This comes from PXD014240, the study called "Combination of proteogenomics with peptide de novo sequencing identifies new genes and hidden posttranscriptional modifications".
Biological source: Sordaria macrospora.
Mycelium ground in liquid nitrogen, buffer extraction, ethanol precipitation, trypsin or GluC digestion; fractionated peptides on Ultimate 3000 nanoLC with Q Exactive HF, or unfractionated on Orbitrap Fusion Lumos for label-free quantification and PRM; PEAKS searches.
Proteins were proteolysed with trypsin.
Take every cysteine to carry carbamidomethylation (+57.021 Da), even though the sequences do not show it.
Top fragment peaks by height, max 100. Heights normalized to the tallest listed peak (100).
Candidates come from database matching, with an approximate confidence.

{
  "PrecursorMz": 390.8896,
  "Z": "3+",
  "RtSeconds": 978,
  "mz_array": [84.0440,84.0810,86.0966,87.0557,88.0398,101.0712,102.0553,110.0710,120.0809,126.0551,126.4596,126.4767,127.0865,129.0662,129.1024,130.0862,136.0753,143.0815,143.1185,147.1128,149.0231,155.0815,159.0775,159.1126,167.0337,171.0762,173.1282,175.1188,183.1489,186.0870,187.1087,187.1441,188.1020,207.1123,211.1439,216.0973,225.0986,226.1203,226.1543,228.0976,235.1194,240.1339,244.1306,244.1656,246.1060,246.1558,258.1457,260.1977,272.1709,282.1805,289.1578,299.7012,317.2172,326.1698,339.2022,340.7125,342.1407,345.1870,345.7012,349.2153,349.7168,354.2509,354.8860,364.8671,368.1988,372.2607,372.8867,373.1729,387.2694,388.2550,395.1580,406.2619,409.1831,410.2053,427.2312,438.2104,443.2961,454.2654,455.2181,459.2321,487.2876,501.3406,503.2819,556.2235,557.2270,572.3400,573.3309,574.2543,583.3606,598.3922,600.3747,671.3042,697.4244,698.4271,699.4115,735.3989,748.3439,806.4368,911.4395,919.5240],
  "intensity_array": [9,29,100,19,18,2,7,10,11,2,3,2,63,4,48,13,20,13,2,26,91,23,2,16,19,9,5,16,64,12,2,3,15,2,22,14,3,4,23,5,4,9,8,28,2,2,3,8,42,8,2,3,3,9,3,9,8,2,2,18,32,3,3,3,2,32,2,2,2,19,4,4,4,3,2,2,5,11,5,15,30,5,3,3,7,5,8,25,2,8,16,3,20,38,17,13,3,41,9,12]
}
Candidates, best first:
- GPPIAYEAPKK | 98%
Elemental formula: C55H87N13O15
Calculated mass: 1169.6445 Da
Share of listed intensity explained: 34%
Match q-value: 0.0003
Protein: E3 ubiquitin-protein ligase PEP5 (SMACR_04158, A0A8S8ZQ59)
Order taken from the database: G1-P2, P9-K10
Peak assignments: 84.0440 is imm E-H2O, 84.0810 is imm K-NH3, 86.0966 is imm L/I, 102.0553 is imm E, 127.0865 is a2, 129.1024 is y1-H2O, 130.0862 is y1-NH3, 136.0753 is imm Y, 147.1128 is y1, 155.0815 is b2, 282.1805 is int(PIA), 354.2509 is y3-H2O, 372.2607 is y3, 443.2961 is y4, 572.3400 is y5, 735.3989 is y6, 806.4368 is y7, 919.5240 is y8